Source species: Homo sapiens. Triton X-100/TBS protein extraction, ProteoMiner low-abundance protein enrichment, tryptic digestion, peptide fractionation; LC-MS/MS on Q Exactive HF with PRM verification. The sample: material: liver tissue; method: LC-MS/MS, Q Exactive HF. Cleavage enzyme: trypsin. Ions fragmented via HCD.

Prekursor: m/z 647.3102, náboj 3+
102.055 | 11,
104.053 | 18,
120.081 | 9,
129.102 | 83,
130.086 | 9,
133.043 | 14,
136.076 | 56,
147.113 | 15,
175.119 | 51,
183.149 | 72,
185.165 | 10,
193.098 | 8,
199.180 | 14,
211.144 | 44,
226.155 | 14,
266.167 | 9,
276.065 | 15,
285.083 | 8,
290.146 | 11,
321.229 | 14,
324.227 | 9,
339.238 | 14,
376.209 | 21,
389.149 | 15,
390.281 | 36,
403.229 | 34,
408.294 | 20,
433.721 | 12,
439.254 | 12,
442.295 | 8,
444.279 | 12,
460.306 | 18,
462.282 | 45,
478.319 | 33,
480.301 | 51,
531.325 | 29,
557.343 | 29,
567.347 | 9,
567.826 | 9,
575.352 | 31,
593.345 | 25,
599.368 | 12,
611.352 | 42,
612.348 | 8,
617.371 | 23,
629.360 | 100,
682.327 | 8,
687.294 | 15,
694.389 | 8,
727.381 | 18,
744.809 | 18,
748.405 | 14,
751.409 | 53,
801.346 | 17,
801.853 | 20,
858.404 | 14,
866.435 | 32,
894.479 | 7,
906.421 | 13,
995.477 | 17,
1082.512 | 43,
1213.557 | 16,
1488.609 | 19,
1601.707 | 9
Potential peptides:
#1 KPIIDC(+57.02)MSEDGYKLDR: 90%
Mods: carbamidomethylation on C6; Molecular formula: C82H134N22O28S2; Monoisotopic mass: 1938.9179 Da; Mass error: -4.7 ppm; Bonds covered: 15 of 15; From protein: Bile salt export pump (ABCB11, O95342); Residues: 400-415; Neutral mass: 1938.909 Da
Marked peaks:
136.076 immonium Y
751.409 y6
175.119 y1
1082.512 y9
403.229 y3
866.435 y7
531.325 y4
376.209 y6++
801.853 y13++ M+1
1488.609 y12
104.053 immonium M
744.809 y12++
727.381 b6
995.477 y8
801.346 y13++
1213.557 y10
687.294 y11++
389.149 int. IDC(+57.02)
226.155 b2
321.229 b3-H2O
133.043 immonium C(cam)
339.238 b3
906.421 y15++
439.254 int. PIID
433.721 y7++
102.055 immonium E
290.146 y2
567.347 b5
1601.707 y13
324.227 int. PII
266.167 y4++
694.389 y5